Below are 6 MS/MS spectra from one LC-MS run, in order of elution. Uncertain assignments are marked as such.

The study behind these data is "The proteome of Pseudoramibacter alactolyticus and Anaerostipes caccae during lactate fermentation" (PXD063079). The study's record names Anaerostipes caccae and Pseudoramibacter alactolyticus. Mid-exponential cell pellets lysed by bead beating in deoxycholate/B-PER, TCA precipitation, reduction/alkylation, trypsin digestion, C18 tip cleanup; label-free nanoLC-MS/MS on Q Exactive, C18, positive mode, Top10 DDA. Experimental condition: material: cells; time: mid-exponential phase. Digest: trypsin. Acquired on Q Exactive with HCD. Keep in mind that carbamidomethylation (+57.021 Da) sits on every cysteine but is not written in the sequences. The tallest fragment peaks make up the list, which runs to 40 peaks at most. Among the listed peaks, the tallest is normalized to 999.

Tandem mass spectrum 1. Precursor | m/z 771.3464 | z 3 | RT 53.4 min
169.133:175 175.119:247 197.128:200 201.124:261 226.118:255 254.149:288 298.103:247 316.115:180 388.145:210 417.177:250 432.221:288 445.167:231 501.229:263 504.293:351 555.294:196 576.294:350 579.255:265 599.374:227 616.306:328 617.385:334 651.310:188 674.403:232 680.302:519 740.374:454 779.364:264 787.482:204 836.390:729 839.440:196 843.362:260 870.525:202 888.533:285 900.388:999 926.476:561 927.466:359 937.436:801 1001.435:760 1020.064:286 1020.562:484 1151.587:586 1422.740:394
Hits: {"EADFFSIGTNDLTGYTM[+15.9949]AADR via the M+1 peak": "very likely"}
Elemental formula: C99H147N25O37S | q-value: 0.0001 | Source protein: Phosphoenolpyruvate-protein phosphotransferase (ptsP, B0MJA7) | Position in protein: 443-463
Fragment ions:
- 175.119: y1 +R
- 432.221: y4 +AAD
- 579.255: y5 +M[+15.9949]
- 680.302: y6 +T
- 843.362: y7 +Y
- 900.388: y8 +G
- 1001.435: y9 +T
- 316.115: b3 +EAD
- 616.306: y6-CH4SO
- 779.364: y7-CH4SO
- 836.390: y8-CH4SO
- 937.436: y9-CH4SO
- 298.103: b3-H2O
- 445.167: b4-H2O
- 388.145: int GTND

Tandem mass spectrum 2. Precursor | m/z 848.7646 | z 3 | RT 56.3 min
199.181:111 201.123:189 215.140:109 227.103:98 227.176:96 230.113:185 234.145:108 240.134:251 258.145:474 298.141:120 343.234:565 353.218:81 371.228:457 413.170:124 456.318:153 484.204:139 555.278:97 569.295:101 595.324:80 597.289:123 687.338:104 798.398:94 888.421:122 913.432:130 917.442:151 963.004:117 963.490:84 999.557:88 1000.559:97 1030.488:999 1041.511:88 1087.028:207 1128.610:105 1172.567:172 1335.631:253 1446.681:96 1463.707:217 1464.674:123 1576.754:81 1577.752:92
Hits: {"LSGIIPEADAIQYMKDAATASYSK via the M+1 peak": "near certain"}
Elemental formula: C112H179N27O38S | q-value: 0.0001 | Source protein: Pyruvate:ferredoxin oxidoreductase (nifJ, B0MBA7) | Position in protein: 565-588
Fragment ions:
- 234.145: y2 +SK
- 555.278: y5 +ASY
- 798.398: y8 +AAT
- 913.432: y9 +D
- 1041.511: y10 +K
- 1172.567: y11 +M
- 1335.631: y12 +Y
- 1463.707: y13 +Q
- 1576.754: y14 +I
- 917.442: y17++ +ADA
- 1030.488: y19++ +PE
- 1087.028: y20++ +I
- 201.123: b2 +LS
- 258.145: b3 +G
- 371.228: b4 +I
- 1446.681: y13-NH3
- 240.134: b3-H2O
- 353.218: b4-H2O
- 343.234: a4
- 199.181: int II-CO
- 227.103: int PE
- 227.176: int II
- 298.141: int PEA
- 413.170: int PEAD
- 484.204: int PEADA
- 597.289: int PEADAI
- 1577.752: y14 iso1

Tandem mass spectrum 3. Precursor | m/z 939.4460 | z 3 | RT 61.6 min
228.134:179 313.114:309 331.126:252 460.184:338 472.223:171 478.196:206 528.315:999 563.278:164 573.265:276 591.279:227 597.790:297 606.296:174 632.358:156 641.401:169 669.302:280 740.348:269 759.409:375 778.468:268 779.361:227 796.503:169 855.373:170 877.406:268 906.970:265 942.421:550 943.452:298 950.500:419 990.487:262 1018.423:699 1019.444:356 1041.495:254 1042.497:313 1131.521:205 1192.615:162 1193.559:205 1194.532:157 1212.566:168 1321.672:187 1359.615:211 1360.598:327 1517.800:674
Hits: {"AALEHEQYVTSLIN[+0.9840]NIYDAAYQCK via the M+1 peak": "toss-up", "AALEHEQYVTSLINN[+0.9840]IYDAAYQCK via the M+1 peak": "toss-up"}
Source protein: Ferritin (ANACAC_03530, B0MIS5) | Position in protein: 89-112
Fragment ions (best match):
- 669.302: y5
- 740.348: y6 +A
- 855.373: y7 +D
- 1018.423: y8 +Y
- 1131.521: y9 +I
- 1360.598: y11 +N[+0.9840]N
- 779.361: b7
- 942.421: b8 +Y
- 1041.495: b9 +V
- 1212.566: b11-NH3
- 606.296: b11-H2O++
- 1042.497: b9 iso1

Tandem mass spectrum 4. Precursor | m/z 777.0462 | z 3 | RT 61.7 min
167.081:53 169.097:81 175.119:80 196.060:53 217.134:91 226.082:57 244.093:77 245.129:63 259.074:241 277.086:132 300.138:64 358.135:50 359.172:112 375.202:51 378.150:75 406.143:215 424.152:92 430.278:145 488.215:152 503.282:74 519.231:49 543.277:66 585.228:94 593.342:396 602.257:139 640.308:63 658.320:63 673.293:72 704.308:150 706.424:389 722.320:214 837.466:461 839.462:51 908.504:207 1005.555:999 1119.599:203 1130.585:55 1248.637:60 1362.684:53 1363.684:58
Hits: {"EM[+15.9949]FLNAPFNENPAMLYAAIR via the M+1 peak": "near certain"}
Elemental formula: C105H158N26O30S2 | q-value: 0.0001 | Source protein: Glucose-6-phosphate isomerase (pgi, B0MH85) | Position in protein: 238-257
Fragment ions:
- 175.119: y1 +R
- 430.278: y4 +AAI
- 593.342: y5 +Y
- 706.424: y6 +L
- 837.466: y7 +M
- 908.504: y8 +A
- 1005.555: y9 +P
- 503.282: y9++
- 1119.599: y10 +N
- 1248.637: y11 +E
- 1362.684: y12 +N
- 277.086: b2 +EM[+15.9949]
- 424.152: b3 +F
- 722.320: b6 +LNA
- 259.074: b2-H2O
- 406.143: b3-H2O
- 519.231: b4-H2O
- 658.320: b6-CH4SO
- 704.308: b6-H2O
- 169.097: int AP
- 217.134: int PF-CO
- 226.082: int NE-H2O
- 244.093: int NE
- 245.129: int PF
- 300.138: int PAM
- 358.135: int NEN
- 359.172: int PFN
- 375.202: int FLN
- 488.215: int PFNE
- 602.257: int PFNEN
- 1363.684: y12 iso1

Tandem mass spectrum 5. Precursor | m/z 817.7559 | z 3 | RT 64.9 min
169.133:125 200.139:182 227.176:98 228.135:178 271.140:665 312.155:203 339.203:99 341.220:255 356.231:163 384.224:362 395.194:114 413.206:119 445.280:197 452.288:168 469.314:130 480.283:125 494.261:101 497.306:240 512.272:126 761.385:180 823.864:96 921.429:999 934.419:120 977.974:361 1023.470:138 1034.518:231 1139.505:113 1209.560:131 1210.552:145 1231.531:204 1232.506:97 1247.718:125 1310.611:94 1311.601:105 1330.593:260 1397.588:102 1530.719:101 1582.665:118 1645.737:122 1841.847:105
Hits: {"GVNLLIPVDTVVADDFSNDANIK, carrying a sodium ion in place of a proton (+21.982 Da) at an undetermined site": "very likely"}
Source protein: Phosphoglycerate kinase (pgk, B0MGD2) | Position in protein: 261-283
Fragment ions:
- 445.280: y4
- 761.385: y7 +SND
- 1023.470: y9 +DF
- 1231.531: y11 +AD[+21.9819]
- 1330.593: y12 +V
- 1530.719: y14 +TV
- 1645.737: y15 +D
- 1841.847: y17 +PV
- 921.429: y17++
- 977.974: y18++ +I
- 1034.518: y19++ +L
- 271.140: b3 +GVN
- 384.224: b4 +L
- 497.306: b5 +L
- 356.231: y3-H2O
- 480.283: b5-NH3
- 469.314: a5
- 200.139: int NL-CO
- 227.176: int LL
- 228.135: int NL
- 312.155: int PVD
- 341.220: int NLL
- 413.206: int PVDT
- 512.272: int PVDTV

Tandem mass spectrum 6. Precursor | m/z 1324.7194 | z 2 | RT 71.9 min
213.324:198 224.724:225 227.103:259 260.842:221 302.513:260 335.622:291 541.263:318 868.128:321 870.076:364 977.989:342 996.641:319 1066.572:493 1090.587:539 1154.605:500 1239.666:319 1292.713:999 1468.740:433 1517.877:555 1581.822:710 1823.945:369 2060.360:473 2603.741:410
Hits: {"GLLPEDAKEILLSNPLFFGATM[+15.9949]VR via the M+1 peak": "toss-up"}
Fragment ions:
- 1468.740: y13
- 1581.822: y14 +L
- 1823.945: y16 +EI
- 1066.572: b10
- 1090.587: y10-CH4SO